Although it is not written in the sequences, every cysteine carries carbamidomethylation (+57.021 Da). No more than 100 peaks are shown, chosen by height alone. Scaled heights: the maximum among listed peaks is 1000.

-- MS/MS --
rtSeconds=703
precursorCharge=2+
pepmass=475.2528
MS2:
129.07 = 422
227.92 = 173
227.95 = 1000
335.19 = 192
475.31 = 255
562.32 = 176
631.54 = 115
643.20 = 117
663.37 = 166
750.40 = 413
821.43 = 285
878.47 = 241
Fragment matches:
* 335.19 = y3
* 562.32 = y5
* 663.37 = y6
* 750.40 = y7
* 821.43 = y8
* 878.47 = y9
* 129.07 = b2
Proposed sequence: AGASTNISTK (prob. 99%)
Modified residues: none
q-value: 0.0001
Organism: Heterocephalus glaber
Observed mass: 948.491 Da
Order not shown by the fragments: N6-I7, S8-K10

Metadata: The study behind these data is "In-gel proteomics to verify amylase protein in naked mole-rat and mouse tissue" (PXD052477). The study's record names Mus musculus and Heterocephalus glaber. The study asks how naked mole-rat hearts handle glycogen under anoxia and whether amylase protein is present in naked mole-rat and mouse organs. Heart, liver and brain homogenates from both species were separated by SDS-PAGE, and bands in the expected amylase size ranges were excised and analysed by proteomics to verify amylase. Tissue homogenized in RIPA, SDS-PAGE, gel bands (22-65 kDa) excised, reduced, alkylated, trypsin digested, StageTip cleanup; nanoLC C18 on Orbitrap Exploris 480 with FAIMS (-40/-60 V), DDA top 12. Experimental condition: extract: in-gel tryptic digest. Enzyme used for proteolysis: trypsin. Instrument used: Orbitrap Exploris 480. Fragmentation used: HCD.